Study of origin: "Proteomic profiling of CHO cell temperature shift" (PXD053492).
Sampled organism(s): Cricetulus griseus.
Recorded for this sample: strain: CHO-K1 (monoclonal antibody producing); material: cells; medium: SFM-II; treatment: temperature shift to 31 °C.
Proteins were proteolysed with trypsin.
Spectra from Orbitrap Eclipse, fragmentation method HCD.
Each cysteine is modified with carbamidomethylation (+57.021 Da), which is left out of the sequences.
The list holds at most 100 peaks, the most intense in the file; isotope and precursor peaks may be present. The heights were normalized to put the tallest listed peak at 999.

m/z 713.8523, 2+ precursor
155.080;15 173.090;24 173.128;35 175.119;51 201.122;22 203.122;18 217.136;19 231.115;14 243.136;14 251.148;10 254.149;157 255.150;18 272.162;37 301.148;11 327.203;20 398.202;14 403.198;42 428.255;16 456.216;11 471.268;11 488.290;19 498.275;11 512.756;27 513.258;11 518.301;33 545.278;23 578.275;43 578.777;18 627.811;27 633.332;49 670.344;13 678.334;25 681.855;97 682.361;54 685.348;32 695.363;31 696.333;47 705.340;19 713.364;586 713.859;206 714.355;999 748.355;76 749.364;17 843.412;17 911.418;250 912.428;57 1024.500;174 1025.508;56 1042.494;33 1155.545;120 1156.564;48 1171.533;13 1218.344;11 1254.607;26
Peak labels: [(911.418, "y(7)"), (1024.500, "y(8)"), (254.149, "b(3)-H2O"), (1155.545, "y(9)"), (748.355, "y(6)"), (912.428, "y(7) isotope"), (1025.508, "y(8) isotope"), (175.119, "y(1)"), (633.332, "y(5)"), (578.275, "y(9)++"), (403.198, "b(4)"), (272.162, "b(3)"), (173.128, "int TV-CO"), (518.301, "y(4)"), (627.811, "y(10)++"), (512.756, "y(8)++"), (1254.607, "y(10)"), (678.334, "y(11)++"), (173.090, "b(2)"), (201.122, "int TV"), (705.340, "p-NH3++"), (203.122, "int VM-CO"), (578.777, "y(9)++ isotope"), (255.150, "b(3)-H2O isotope"), (749.364, "y(6) isotope"), (155.080, "b(2)-H2O"), (231.115, "int VM"), (498.275, "b(5)-H2O"), (456.216, "y(7)++"), (513.258, "y(8)++ isotope")]
Match: ATVMLYDDTNKR (very high)
Modifications: none | Monoisotopic mass: 1425.6922 Da | Intensity explained: 39% | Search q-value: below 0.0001 | Species: Cricetulus griseus | Residues whose order the peaks leave open: T9-K11